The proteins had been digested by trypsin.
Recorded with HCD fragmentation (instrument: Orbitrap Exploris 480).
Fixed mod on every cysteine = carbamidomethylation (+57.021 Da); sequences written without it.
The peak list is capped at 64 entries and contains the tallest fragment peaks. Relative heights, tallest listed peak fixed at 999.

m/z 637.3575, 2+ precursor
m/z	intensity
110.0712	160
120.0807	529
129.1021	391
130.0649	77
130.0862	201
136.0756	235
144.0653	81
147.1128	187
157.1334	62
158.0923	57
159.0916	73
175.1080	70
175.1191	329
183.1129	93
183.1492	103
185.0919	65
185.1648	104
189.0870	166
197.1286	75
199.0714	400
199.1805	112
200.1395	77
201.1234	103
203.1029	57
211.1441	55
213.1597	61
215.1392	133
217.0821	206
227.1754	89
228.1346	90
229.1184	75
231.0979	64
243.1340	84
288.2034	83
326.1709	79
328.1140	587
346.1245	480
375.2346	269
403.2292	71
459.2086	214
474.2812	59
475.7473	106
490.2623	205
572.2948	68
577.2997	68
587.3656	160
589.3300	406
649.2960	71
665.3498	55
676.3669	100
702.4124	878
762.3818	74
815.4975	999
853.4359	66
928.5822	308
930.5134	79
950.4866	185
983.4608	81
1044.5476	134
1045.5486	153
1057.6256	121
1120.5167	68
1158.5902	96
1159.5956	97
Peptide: DTEIILVDSLR (confidence 90%)
Monoisotopic mass: 1272.6925 Da | Backbone bonds with an ion: 9 of 10 | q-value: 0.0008 | Observed mass: 1272.700 Da | Order not shown by the fragments: D1-T2
Assignments: y1-NH3 = 158.0923 | y1 = 175.1191 | SL-H2O internal = 183.1129 | LV-CO internal = 185.1648 | a2 = 189.0870 | b2-H2O = 199.0714 | II-CO internal = 199.1805 | SL internal = 201.1234 | TE-CO internal = 203.1029 | LV internal = 213.1597 | EI-CO internal = 215.1392 | b2 = 217.0821 | II internal = 227.1754 | TE internal = 231.0979 | EI internal = 243.1340 | y2 = 288.2034 | b3-H2O = 328.1140 | b3 = 346.1245 | y3 = 375.2346 | b4 = 459.2086 | y4 = 490.2623 | b5 = 572.2948 | y5 = 589.3300 | y6 = 702.4124 | y7 = 815.4975 | y8 = 928.5822 | y9 = 1057.6256